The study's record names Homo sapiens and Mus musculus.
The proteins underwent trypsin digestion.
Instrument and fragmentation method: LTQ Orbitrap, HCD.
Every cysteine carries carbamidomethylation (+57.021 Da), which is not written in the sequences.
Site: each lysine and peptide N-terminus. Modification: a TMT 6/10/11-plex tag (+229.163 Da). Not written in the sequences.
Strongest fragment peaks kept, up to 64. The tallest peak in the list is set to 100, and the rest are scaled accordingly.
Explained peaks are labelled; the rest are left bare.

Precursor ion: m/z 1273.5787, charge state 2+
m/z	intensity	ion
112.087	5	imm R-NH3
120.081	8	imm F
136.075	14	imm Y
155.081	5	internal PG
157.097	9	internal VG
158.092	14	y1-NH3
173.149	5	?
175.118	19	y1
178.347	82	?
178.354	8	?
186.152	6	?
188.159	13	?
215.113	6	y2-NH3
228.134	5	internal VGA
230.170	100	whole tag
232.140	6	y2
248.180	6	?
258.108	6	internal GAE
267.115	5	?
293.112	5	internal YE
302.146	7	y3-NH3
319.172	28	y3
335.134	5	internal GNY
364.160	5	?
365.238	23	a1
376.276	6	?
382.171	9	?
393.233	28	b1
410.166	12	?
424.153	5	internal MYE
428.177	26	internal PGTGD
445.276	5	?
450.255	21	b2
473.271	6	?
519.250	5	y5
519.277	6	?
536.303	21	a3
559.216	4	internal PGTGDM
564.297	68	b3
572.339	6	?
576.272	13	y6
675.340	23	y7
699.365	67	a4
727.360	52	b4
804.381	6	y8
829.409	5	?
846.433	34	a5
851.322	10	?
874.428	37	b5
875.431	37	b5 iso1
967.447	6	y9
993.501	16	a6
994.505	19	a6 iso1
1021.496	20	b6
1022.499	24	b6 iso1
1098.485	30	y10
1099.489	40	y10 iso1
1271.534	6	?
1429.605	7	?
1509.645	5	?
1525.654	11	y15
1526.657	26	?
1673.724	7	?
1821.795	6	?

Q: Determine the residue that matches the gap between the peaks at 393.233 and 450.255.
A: For a gap of 57.022, the match is glycine (G), with residue mass 57.021.

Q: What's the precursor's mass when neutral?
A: From (m/z − 1.00728) × 2 we get 2545.143 Da.

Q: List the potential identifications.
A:
1. YGNYFFPGTGDMYEVGAESGR (prob. 99%)

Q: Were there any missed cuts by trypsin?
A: There are none.

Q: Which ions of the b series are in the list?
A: b1, b2, b3, b4, b5 and b6.

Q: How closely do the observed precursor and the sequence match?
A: The expected m/z is 1273.5784, making the error +0.2 ppm.